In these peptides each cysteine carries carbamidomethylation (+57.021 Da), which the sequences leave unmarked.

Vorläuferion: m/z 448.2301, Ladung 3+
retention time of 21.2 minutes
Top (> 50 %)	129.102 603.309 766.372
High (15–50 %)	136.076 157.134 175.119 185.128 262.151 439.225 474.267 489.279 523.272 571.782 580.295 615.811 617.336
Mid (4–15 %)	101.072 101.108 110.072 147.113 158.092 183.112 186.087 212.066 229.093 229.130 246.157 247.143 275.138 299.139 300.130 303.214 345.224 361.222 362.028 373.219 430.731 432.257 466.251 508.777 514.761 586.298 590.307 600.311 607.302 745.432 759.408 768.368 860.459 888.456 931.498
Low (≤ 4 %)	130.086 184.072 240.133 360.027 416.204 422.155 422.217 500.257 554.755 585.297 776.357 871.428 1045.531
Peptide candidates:
1. YYKENNVEKR: near certain
PTMs: none
Molecular formula: C59H91N17O19
Calculated mass: 1341.6677 Da
Share of listed intensity explained: 16%
Species: Mus musculus
Order not shown by the fragments: N5-V7
Fragment ions: 101.108 is immonium K, 136.076 is immonium Y, 158.092 is y(1)-NH3, 175.119 is y(1), 299.139 is a(2), 303.214 is y(2), 432.257 is y(3), 508.777 is y(8)++, 590.307 is y(9)++, 759.408 is y(6), 871.428 is y(7)-NH3, 888.456 is y(7)
Likely co-fragmented peptide: KYEEVAR (2+, m/z 447.74): 246.157 is y(2), 345.224 is y(3), 474.267 is y(4), 603.309 is y(5), 766.372 is y(6)

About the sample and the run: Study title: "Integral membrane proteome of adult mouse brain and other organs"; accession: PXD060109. Species of origin: Mus musculus. Experimental condition: genotype: wild type; material: lung; extract: integral membrane fraction (carbonate-extracted); time: adult. The peptides result from digestion with trypsin.